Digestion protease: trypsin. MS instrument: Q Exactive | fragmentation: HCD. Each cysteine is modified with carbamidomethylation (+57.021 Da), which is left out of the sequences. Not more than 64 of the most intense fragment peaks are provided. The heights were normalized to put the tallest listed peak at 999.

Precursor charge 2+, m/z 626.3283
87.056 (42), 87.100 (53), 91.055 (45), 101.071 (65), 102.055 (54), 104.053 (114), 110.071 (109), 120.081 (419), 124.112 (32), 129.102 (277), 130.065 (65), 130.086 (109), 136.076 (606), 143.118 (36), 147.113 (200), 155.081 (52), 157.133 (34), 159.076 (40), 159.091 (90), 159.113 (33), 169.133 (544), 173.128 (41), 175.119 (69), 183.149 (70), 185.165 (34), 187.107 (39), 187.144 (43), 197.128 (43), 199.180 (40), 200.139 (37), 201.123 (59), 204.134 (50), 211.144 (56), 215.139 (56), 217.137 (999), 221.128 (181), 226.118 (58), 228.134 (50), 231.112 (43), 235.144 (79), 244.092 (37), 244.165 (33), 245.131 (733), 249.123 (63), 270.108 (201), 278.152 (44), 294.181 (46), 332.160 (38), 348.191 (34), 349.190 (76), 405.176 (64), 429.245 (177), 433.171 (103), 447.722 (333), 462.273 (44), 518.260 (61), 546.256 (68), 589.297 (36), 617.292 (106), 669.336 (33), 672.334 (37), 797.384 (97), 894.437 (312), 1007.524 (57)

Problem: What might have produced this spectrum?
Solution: IMLPGDYLAMK
Reliability: 0.99

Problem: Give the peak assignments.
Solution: 217.137: a2 | 245.131: b2 | 136.076: imm(Y) | 447.722: y8²⁺ | 894.437: y8 | 129.102: y1-H2O | 270.108: internal PGD | 147.113: y1 | 104.053: imm(M) | 130.086: y1-NH3 | 617.292: internal PGDYLA | 433.171: internal PGDY | 797.384: y7 | 349.190: y3 | 183.149: internal LP-CO | 546.256: internal PGDYL | 1007.524: y9 | 211.144: internal LP | 155.081: internal PG | 278.152: y2 | 462.273: y4 | 332.160: y3-NH3 | 348.191: internal YLA

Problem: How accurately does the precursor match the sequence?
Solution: The theoretical value, m/z 626.3274, yields a relative error of +1.4 ppm.

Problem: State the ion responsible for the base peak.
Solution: That's a2 at m/z 217.137, in other words the first 2 residues (IM), charge 1+, minus CO.